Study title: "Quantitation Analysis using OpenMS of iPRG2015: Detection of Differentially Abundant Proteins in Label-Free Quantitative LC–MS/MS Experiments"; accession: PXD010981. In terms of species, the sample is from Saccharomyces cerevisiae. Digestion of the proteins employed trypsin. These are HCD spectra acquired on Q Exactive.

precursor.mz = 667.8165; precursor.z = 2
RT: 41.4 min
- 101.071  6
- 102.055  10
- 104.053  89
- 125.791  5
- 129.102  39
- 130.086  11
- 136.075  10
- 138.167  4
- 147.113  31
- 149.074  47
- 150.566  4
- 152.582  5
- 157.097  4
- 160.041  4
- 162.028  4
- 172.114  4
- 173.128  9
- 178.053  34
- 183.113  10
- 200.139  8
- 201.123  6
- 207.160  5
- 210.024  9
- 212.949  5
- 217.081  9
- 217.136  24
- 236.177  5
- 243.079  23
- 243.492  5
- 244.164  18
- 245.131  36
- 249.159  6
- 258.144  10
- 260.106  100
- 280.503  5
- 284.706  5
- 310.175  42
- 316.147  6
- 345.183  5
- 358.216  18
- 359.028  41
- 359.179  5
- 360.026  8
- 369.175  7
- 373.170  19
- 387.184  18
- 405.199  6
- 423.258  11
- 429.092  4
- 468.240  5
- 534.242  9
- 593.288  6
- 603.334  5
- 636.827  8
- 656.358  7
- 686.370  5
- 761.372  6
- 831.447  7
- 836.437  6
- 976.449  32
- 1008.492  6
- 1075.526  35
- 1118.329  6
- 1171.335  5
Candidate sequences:
1. MQVSQNLEEEK (99%)
Modifications: none
Formula: C54H91N15O22S
Calculated mass: 1333.6184 Da
Precursor error: +0.0 ppm
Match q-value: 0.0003
Protein match: Chitin biosynthesis protein CHS5 (CHS5, Q12114)
Measured neutral mass: 1333.618 Da
Order not fixed by the main ion series: M1-Q2, S4-Q5, N6-L7
Labelled peaks:
101.071 Imm-Q
102.055 Imm-E
104.053 Imm-M
129.102 y1-18
130.086 y1-17
147.113 y1
243.079 b2-17
258.144 y2-18
260.106 b2
359.179 b3
387.184 y3-18
405.199 y3
534.242 y4
593.288 y10-18^2
761.372 y6
976.449 y8
1075.526 y9